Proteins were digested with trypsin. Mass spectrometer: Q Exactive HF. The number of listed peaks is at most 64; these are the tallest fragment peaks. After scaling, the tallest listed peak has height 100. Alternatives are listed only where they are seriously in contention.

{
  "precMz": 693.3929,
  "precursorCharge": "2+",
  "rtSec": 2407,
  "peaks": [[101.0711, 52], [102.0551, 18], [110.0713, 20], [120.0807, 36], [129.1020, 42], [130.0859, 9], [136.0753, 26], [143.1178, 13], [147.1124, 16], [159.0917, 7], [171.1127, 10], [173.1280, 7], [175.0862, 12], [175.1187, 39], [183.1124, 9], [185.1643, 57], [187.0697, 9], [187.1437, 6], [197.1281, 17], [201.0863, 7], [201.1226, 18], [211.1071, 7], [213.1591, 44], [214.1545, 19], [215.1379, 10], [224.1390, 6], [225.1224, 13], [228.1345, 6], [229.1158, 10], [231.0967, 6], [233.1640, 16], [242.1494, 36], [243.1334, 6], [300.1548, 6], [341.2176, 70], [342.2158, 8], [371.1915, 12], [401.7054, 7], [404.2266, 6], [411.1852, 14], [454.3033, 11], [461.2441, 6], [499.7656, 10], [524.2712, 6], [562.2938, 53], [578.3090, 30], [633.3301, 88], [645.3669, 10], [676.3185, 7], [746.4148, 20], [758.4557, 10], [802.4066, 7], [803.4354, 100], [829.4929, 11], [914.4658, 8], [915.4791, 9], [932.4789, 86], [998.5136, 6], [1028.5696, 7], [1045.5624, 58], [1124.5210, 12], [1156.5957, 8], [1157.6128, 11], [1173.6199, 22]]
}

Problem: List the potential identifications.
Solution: VIQLEGIAGTSAAR
Posterior probability: 99%

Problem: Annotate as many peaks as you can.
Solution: imm Q at 101.0711, imm E at 102.0551, internal GI-CO at 143.1178, internal GI at 171.1127, y1 at 175.1187, a2 at 185.1643, internal EG at 187.0697, b2 at 213.1591, internal IQ-CO at 214.1545, internal LE-CO at 215.1379, internal LE-H2O at 225.1224, internal IQ at 242.1494, internal LE at 243.1334, internal LEG at 300.1548, b3 at 341.2176, internal QLE at 371.1915, y4 at 404.2266, b4 at 454.3033, y6 at 562.2938, y12-H2O^2 at 578.3090, y7 at 633.3301, y8 at 746.4148, y9 at 803.4354, y10-H2O at 914.4658, y10 at 932.4789, y11 at 1045.5624, y12-NH3 at 1156.5957, y12 at 1173.6199

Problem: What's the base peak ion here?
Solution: At m/z 803.4354: y9, corresponding to the last 9 residues (GIAGTSAAR), charge 1+.

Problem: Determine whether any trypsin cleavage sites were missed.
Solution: Missed sites: 0.

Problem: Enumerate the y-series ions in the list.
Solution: y1, y4, y6, y7, y8, y9, y10, y11 and y12.